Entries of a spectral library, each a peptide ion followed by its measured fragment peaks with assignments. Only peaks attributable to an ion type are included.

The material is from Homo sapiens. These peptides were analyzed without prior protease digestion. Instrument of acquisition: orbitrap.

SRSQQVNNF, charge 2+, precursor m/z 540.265
m/z 84.045: 7 imm(Q-NH3);
m/z 87.056: 17 imm(N);
m/z 101.071: 6 imm(Q);
m/z 120.081: 100 imm(F);
m/z 166.086: 17 y1;
m/z 227.114: 5 b2-NH3;
m/z 229.093: 11 int NN;
m/z 244.140: 5 b2;
m/z 263.102: 19 y2-NH3;
m/z 280.129: 21 y2;
m/z 294.148: 8 b5++;
m/z 449.213: 7 b8-NH3++;
m/z 459.232: 22 b4;
m/z 531.758: 8 precursor-NH3++;
m/z 559.295: 7 a5;
m/z 587.290: 73 b5;
m/z 658.361: 38 a6;
m/z 686.357: 39 b6;
m/z 800.398: 68 b7;
m/z 914.439: 10 b8
Probability: 0.99

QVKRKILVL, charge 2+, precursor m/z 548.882
m/z 84.045: 6 imm(Q-NH3);
m/z 84.081: 6 imm(K-NH3);
m/z 86.097: 37 imm(L/I);
m/z 101.071: 4 a1;
m/z 132.102: 13 y1;
m/z 200.139: 7 a2;
m/z 213.160: 5 y2-H2O;
m/z 231.170: 8 y2;
m/z 736.482: 4 b6-NH3;
m/z 753.508: 7 b6;
m/z 848.583: 23 b7-H2O;
m/z 849.568: 19 b7-NH3;
m/z 866.594: 19 b7;
m/z 869.630: 10 y7;
m/z 937.666: 10 a8;
m/z 965.660: 45 b8;
m/z 1096.755: 100 precursor
Probability: 0.98

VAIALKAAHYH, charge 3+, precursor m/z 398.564
m/z 84.082: 34 imm(K-NH3);
m/z 86.097: 100 imm(L/I);
m/z 110.072: 35 imm(H);
m/z 136.076: 30 imm(Y);
m/z 143.118: 23 a2;
m/z 156.077: 35 y1;
m/z 171.113: 14 b2;
m/z 256.166: 8 int AIA;
m/z 319.141: 9 y2;
m/z 363.689: 7 y6++;
m/z 420.232: 4 y7++;
m/z 512.290: 5 y9++;
m/z 547.811: 7 y10++;
m/z 598.277: 14 y5;
m/z 726.373: 10 y6;
m/z 839.449: 4 y7;
m/z 910.491: 29 y8
Probability: 0.99